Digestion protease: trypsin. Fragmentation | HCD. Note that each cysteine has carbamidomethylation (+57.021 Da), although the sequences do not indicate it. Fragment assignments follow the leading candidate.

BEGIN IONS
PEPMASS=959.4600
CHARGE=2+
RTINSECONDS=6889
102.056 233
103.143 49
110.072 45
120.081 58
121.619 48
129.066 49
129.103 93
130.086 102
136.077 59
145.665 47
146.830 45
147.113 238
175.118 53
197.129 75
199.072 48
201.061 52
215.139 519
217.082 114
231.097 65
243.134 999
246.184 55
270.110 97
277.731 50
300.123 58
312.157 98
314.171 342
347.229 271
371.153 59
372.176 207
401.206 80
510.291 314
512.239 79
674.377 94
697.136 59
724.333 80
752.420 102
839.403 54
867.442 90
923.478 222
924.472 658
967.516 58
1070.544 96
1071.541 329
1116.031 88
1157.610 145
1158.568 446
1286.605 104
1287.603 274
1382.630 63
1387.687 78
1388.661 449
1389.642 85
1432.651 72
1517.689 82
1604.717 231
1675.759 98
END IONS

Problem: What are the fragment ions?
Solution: 147.113: y1 +K; 246.184: y2 +V; 347.229: y3 +T; 510.291: y4 +Y; 752.420: y6 +EI; 867.442: y7 +N[Deamidated]; 924.472: y8 +G; 1071.541: y9 +F; 1158.568: y10 +S; 1287.603: y11 +E; 1388.661: y12 +T; 1517.689: y13 +E; 1604.717: y14 +S; 1675.759: y15 +A; 243.134: b2 +LE; 314.171: b3 +A; 401.206: b4 +S; 129.103: y1-H2O; 130.086: y1-NH3; 512.239: b5-H2O; 215.139: a2; 199.072: internal-SE-H2O; 217.082: internal-SE; 231.097: internal-ET; 102.056: imm. E; 120.081: imm. F; 136.077: imm. Y

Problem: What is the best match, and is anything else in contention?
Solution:
1. LEASETESFGN[Deamidated]EIYTVK, probability 90%

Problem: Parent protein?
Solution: mRNA cap guanine-N(7) methyltransferase (RNMT, O43148), residues 328 to 344.